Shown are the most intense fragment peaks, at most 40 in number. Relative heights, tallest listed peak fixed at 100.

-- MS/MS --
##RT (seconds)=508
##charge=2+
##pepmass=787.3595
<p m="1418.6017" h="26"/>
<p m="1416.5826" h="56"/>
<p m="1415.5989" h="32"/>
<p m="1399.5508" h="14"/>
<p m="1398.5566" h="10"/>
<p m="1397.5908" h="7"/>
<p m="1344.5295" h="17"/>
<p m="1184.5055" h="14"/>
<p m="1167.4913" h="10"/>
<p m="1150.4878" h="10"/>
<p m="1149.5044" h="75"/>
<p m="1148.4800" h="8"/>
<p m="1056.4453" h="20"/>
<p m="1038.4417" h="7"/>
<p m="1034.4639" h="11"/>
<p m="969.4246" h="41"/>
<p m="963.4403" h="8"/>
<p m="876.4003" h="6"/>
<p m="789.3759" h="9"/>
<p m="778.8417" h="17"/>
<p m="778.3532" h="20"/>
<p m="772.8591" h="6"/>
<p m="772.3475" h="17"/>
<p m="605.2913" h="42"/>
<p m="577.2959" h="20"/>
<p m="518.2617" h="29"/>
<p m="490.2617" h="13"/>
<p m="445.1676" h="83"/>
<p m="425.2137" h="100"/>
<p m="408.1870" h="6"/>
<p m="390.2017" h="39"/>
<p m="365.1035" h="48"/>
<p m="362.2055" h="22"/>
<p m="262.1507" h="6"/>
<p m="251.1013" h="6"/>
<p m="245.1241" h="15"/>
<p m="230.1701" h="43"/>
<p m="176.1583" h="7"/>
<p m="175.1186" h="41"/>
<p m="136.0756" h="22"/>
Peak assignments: y1 at 175.1186 | y2 at 262.1507 | y3 at 425.2137 | y9 at 969.4246 | y11 at 1184.5055 | b1 at 390.2017 | b2 at 518.2617 | b3 at 605.2913 | b5 at 789.3759 | b6 at 876.4003 | b7 at 963.4403 | b9 at 1149.5044 | y2-NH3 at 245.1241 | y3-NH3 at 408.1870 | y10-H2O at 1038.4417 | y11-NH3 at 1167.4913 | b5-NH3 at 772.3475 | a1 at 362.2055 | a2 at 490.2617 | a3 at 577.2959 | p-H2O++ at 778.3532 | p-NH3++ at 778.8417 | int YS at 251.1013 | Y immonium at 136.0756 | whole tag at 230.1701
Best hit: [TMT6plex]-C[Carbamidomethyl]QSPSSSADYSR
Assignment confidence: 99%
Close rivals: none
Modifications: a TMT 6/10/11-plex tag on the N-terminus and carbamidomethylation on C1 | Molecular formula: C60[13C]4H101N18[15N]O25S | Monoisotopic mass: 1572.7041 Da | Share of listed intensity explained: 64% | Bond coverage: 9 of 11 | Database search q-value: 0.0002 | Species: Gallus gallus | Order not shown by the fragments: P4-S5, A8-D9

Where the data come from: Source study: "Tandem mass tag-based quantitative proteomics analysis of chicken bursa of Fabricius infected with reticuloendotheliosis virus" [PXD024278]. Species: Gallus gallus. Sample details: strain: specific-pathogen-free chicken; material: bursa of Fabricius; fraction: 5. enzyme=trypsin. Run on Q Exactive Plus, fragmented with HCD.